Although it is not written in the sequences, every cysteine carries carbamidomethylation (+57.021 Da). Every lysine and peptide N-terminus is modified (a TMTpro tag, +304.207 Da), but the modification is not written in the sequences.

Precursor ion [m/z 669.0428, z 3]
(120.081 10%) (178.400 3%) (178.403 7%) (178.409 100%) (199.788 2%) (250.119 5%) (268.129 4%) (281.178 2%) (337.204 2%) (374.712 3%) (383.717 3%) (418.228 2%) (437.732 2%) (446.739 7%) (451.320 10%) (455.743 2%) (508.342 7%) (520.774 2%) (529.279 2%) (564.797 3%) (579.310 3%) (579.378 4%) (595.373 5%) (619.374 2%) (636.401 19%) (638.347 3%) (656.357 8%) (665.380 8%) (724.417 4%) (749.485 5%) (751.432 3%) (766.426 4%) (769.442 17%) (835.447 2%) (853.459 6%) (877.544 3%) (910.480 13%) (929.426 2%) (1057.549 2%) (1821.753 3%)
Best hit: TSTATSGFAGAIGQK 0.99
Mods: only the fixed ones
Calculated mass: 2004.1137 Da
Mass error: -3.6 ppm
Protein match: Peroxisomal multifunctional enzyme type 2 (HSD17B4, P51659)
Protein positions: 317-331
Peptide ends: one end was not made by the enzyme
Peak identities: 451.320 [y1], 579.378 [y2], 636.401 [y3], 749.485 [y4], 877.544 [y6], 665.380 [b4], 766.426 [b5], 853.459 [b6], 910.480 [b7], 1057.549 [b8], 619.374 [y3-NH3], 835.447 [b6-H2O], 120.081 [imm. F]

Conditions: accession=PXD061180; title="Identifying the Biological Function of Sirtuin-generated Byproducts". Sample species: Homo sapiens. Recorded for this sample: strain: HCT116; material: cell lysate; extract: soluble fraction after 48-58 °C heat gradient; multiplexed treatments: water control, O-acetyl-ADP-ribose, ADP-ribose, nicotinamide, NAD, AMP (1 mM each). The protease here was trypsin. MS/MS on Orbitrap Fusion Lumos, fragmentation by HCD.